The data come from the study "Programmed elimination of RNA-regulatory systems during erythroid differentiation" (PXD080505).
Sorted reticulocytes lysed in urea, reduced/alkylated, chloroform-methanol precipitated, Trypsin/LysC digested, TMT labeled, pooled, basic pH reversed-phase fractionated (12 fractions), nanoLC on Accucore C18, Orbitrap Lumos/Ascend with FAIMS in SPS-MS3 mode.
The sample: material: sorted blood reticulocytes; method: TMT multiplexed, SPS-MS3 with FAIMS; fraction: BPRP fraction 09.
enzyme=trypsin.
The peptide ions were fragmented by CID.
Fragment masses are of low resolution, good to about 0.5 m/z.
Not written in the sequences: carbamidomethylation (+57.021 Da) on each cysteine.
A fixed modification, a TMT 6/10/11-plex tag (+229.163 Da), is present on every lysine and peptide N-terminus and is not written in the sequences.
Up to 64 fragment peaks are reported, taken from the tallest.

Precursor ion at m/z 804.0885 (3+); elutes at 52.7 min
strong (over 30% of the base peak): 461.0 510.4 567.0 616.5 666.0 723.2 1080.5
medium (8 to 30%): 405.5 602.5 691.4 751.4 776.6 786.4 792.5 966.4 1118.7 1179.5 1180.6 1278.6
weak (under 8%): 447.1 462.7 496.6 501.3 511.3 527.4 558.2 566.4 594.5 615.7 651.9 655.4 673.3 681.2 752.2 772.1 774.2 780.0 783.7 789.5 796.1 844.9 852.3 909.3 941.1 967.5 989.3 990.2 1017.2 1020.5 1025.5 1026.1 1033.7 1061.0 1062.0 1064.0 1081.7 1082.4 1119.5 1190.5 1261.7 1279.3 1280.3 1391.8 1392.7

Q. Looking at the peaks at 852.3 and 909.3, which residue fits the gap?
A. The separation is 57.0, consistent with glycine (G) at residue mass 57.0.

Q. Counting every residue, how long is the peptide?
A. The peptide has 20 residues.

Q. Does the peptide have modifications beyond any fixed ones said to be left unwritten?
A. None.

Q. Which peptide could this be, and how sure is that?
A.
1. IAIQHQVLVVNGGECMAADR (confident)

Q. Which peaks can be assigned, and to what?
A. 461.0 b6^2; 510.4 b7^2; 527.4 b3; 567.0 b8^2; 616.5 b9^2; 655.4 b4; 666.0 b10^2; 723.2 y6; 751.4 b12^2; 780.0 b13^2; 792.5 b5; 852.3 y7; 909.3 y8; 966.4 y9; 967.5 y9 isotope; 1061.0 b18^2; 1080.5 y10; 1081.7 y10 isotope; 1118.7 b19^2; 1179.5 y11; 1180.6 y11 isotope; 1278.6 y12; 1391.8 y13; 1392.7 y13 isotope

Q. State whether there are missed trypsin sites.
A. The peptide contains none.